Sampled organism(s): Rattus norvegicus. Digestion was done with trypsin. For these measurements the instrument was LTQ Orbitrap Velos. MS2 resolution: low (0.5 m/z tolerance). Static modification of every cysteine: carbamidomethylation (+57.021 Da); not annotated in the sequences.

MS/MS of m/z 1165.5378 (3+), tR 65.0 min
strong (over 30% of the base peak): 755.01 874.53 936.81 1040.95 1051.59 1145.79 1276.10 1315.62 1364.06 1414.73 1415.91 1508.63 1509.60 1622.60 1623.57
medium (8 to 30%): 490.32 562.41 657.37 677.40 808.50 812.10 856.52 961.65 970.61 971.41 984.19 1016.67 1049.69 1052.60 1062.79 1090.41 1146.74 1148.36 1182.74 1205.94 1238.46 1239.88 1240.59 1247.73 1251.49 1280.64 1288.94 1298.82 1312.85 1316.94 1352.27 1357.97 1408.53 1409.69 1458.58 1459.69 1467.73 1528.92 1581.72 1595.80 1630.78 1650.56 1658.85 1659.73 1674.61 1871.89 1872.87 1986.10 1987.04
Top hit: FALNNPEMVEGLVLMNVN[Deamidated]PCAEGWMDWAASK - tentative, 45%; alternatively FALNNPEMVEGLVLMN[Deamidated]VNPCAEGWMDWAASK - doubtful, 30%; alternatively FALNNPEMVEGLVLMNVNPCAEGWMDWAASK selected as M+1 - doubtful, 15%
Assignments (first sequence): y5 (562.41) | y6 (677.40) | y7 (808.50) | y9 (1051.59) | y11 (1251.49) | y13 (1508.63) | y13++ (755.01) | y18++ (1040.95) | y19++ (1090.41) | y22++ (1239.88) | b6 (657.37) | b9 (1016.67) | b10 (1145.79) | b12 (1315.62) | b13 (1414.73) | b15 (1658.85) | b17 (1871.89) | b17++ (936.81) | b25++ (1409.69) | b28++ (1595.80) | y23-H2O++ (1280.64) | b29-H2O++ (1622.60) | y30++ or b30++ (1674.61) | y9 13C (1052.60) | b10 13C (1146.74) | b13 13C (1415.91) | y13 13C (1509.60) | b15 13C (1659.73) | b17 13C (1872.87)